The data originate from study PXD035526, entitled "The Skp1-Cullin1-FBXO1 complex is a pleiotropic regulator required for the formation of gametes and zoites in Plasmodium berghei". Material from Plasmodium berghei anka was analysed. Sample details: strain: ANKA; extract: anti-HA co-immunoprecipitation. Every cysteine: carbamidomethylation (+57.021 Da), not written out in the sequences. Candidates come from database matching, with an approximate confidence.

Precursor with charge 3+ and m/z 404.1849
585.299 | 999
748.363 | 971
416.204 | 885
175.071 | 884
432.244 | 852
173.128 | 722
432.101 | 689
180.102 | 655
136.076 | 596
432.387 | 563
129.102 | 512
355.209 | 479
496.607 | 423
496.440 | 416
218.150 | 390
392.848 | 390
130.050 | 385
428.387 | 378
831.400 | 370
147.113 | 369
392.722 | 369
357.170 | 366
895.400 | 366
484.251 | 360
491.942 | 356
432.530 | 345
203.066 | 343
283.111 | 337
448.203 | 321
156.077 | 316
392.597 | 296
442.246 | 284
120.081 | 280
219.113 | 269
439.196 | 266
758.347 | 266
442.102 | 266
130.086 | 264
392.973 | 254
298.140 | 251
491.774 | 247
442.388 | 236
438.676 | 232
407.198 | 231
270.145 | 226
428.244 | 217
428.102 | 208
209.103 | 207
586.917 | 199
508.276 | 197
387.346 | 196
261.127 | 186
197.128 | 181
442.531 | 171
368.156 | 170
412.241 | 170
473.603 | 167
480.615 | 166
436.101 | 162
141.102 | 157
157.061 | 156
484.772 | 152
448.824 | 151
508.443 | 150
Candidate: DSIM[Oxidation]YTEHAK
P(correct): 0.99
PTMs: oxidation on M4
Molecular formula: C51H79N13O19S
Error: -0.6 ppm
Explained intensity: 39%
Bonds covered: 8 of 9
Neutral mass: 1209.533 Da
Assignments:
- 129.102: y1-H2O
- 130.086: y1-NH3
- 136.076: Y immonium
- 147.113: y1
- 175.071: a2
- 203.066: b2
- 218.150: y2
- 298.140: b3-H2O
- 355.209: y3
- 368.156: internal TEH
- 416.204: y7-CH4SO 2+
- 439.196: y7-H2O 2+
- 448.203: y7 2+
- 484.251: y4
- 585.299: y5
- 748.363: y6
- 831.400: y7-CH4SO
- 895.400: y7